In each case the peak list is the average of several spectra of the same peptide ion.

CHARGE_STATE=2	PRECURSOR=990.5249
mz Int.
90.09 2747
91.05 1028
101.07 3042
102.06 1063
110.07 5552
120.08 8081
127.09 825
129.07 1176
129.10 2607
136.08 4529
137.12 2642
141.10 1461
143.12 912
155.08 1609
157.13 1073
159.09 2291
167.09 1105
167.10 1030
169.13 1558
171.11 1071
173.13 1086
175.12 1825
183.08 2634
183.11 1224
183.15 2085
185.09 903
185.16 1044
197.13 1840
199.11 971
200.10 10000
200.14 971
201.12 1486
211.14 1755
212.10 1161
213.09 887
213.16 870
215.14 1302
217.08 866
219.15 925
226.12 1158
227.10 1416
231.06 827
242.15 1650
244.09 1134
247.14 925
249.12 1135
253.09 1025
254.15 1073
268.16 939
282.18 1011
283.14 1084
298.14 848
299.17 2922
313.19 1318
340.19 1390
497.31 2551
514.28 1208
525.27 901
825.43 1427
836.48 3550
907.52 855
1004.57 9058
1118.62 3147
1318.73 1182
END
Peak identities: {"y2 +GR[+10.0083]": 242.15, "y3 +A": 313.19, "y5 +AL": 497.31, "y8 +PLE": 836.48, "y9 +A": 907.52, "y10 +P": 1004.57, "y11 +N": 1118.62, "y13 +SL": 1318.73, "b2 +AQ": 200.10, "b3 +V": 299.17, "b2-NH3": 183.08, "internal-APL": 282.18, "internal-NPA": 283.14, "internal-PLE": 340.19, "imm Q": 101.07, "imm E": 102.06, "imm F": 120.08}
Candidate peptides:
#1 AQVFTDSLNPAPLEALAGR[+10.0083] - very strong
Mods: a heavy SILAC label on R19
Theoretical neutral mass: 1979.0352 Da
Protein: Lipoate-protein ligase A (lplA, P32099)
Taxon: Escherichia coli

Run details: The specimen is from Escherichia coli. Fragmentation was carried out by HCD.